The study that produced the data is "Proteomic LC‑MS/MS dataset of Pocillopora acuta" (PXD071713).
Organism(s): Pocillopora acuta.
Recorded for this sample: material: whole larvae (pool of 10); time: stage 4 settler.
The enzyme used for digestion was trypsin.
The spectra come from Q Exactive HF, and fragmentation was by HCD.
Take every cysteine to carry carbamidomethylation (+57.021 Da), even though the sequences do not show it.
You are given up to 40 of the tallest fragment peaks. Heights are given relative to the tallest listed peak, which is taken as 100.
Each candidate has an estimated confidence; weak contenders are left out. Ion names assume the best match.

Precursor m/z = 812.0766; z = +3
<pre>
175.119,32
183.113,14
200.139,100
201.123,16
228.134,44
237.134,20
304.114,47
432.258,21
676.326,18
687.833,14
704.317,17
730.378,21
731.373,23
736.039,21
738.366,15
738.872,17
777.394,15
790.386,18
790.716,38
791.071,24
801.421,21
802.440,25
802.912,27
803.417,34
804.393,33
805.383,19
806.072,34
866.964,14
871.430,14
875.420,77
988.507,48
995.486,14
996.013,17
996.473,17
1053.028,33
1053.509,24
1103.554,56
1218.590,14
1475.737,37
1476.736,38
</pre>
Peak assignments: {"y1": 175.119, "a2": 200.139, "b2": 228.134, "y3": 432.258, "y5": 676.326, "y12^2+": 738.872, "y13^2+": 802.912, "y13^2+ M+1": 803.417, "y6": 804.393, "p-18^3+": 806.072, "y14^2+": 866.964, "b15-17^2+": 871.430, "y7": 875.420, "y8": 988.507, "y16^2+": 996.013, "y17^2+": 1053.509, "b10": 1218.590, "y12": 1476.736}
Match: NLTDEEKKPYN(+0.98)ILAQEDKER - 80%; alternatively NLTDEEKKPYNILAQEDKER with an M+1 precursor - 5%
Precursor neutral mass: 2433.208 Da